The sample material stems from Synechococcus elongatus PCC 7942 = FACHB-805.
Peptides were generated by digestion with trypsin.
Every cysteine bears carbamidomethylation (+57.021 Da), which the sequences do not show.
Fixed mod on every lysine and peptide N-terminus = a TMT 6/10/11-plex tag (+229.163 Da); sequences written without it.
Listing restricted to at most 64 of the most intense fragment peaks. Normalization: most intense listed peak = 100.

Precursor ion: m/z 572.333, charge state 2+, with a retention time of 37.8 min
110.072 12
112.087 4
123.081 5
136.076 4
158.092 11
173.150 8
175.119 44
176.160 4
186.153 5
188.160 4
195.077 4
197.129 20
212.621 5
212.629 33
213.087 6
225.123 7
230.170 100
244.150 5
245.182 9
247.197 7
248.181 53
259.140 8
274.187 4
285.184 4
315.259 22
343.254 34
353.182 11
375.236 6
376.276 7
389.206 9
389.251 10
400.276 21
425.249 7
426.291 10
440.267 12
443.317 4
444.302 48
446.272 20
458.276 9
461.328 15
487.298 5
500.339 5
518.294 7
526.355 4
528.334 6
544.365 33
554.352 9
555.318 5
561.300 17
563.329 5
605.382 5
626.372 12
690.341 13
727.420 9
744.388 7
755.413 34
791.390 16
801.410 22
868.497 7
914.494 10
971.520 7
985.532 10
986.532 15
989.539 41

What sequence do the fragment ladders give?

The precursor is at m/z 572.333, its charge is 2+, and its neutral mass is 1142.651 Da.

y series, C-terminal end first, starting from the mass of water plus a proton (19.018):
y1 175.119: +156.101 = R
y3 389.251: +214.132 = a gap (could be L/I + T, in either order)
y4 518.294: +129.043 = E
y6 744.388: +226.094 = a gap (could be E + P, in either order)
y7 801.410: +57.022 = G
Step from the last y ion to MH+: 342.25 = L/I with the terminal +229.16

Take a proton (1.007) as the start and read the b series from the N-terminus:
b1 343.254: +342.247 = L/I with the terminal +229.16
b2 400.276: +57.022 = G
b4 626.372: +226.096 = a gap (could be E + P, in either order)
b5 755.413: +129.041 = E
b6 868.497: +113.084 = L/I
Remainder from the last b ion to MH+ minus water: 257.15 = a gap (could be R + T, in either order)

Across the two ladders, b 868.497 to the complement of y 175.119: 101.05 = T

The steps fix LG[gap 226.096]ELTR, where a mass stands for residues that they leave open. Mass does not tell L from I, so L stands for either.

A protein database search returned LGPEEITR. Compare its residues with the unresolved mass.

The gap of 226.096 is PE, calculated 226.095.
The peptide's calculated mass is 1142.650 Da.

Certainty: 0.99
Fragment assignments:
  230.170 intact tag
  175.119 y1+
  343.254 b1+
  755.413 b5+
  801.410 y7+
  315.259 a1+
  400.276 b2+
  626.372 b4+
  158.092 y1-NH3+
  389.251 y3+
  727.420 a5+
  259.140 y2-NH3+
  744.388 y6+
  868.497 b6+
  518.294 y4+
  563.329 precursor-H2O++
  112.087 immonium R-NH3